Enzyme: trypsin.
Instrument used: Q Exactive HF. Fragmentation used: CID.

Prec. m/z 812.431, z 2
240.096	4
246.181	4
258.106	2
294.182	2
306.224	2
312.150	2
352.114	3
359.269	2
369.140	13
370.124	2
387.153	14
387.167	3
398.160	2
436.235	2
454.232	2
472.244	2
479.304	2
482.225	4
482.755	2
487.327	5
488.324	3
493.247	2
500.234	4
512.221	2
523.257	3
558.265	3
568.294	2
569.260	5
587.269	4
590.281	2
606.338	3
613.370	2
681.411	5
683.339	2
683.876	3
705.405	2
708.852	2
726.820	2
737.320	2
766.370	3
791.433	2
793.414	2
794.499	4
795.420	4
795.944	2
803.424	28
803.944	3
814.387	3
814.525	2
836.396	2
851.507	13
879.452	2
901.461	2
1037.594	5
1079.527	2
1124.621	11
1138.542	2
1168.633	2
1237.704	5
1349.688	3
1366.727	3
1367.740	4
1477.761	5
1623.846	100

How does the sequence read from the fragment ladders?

The 2+ precursor at m/z 812.431 corresponds to a neutral mass of 1622.847 Da.

y series | from C-terminus | start H2O + H+ (19.018):
y2 246.181: +227.163 = a gap that may be K + V (this step gives no order)
y3 359.269: +113.088 = L/I
y4 487.327: +128.058 = Q
y5 681.411: +194.084 = H(+57.02)
y6 794.499: +113.088 = L/I
y7 851.507: +57.008 = G
y8 1037.594: +186.087 = W
y9 1124.621: +87.027 = S
y10 1237.704: +113.083 = L/I
Remaining mass between the last y ion and MH+: 386.15 = unidentified residues

b series, read from the N-terminus, beginning at a proton (1.007):
b2 258.106: +257.099 = a gap that may be A + W, or C(+57.02) + P, or E + Q (this step gives no order)
b3 387.153: +129.047 = E
b4 500.234: +113.081 = L/I
b5 587.269: +87.035 = S
b 1477.761: +890.492 = unidentified residues
Step from the final b ion to the whole peptide (MH+ - H2O): 128.08 = K

Across the two ladders, b 1477.761 to the complement of y 246.181: 99.08 = V

Result: <257.099>ELSWGLH(cam)QLVK, incomplete where a mass is shown. L stands for leucine or isoleucine, which have the same mass.

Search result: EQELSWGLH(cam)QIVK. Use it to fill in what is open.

The gap of 257.099 is EQ, calculated 257.101.
Whole peptide: calculated 1622.842 Da, measured 1622.847.

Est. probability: 90%
Fragment ions:
246.181  y2
359.269  y3
487.327  y4
681.411  y5
794.499  y6
851.507  y7
1037.594  y8
1124.621  y9
1237.704  y10
1366.727  y11
683.876  y11^2+
258.106  b2
387.153  b3
500.234  b4
587.269  b5
569.260  b9^2+
1477.761  b12
240.096  b2-18
369.140  b3-18
370.124  b3-17
482.225  b4-18
472.244  a4
803.424  parent-18^2+
1623.846  parent
1367.740  y11 isotope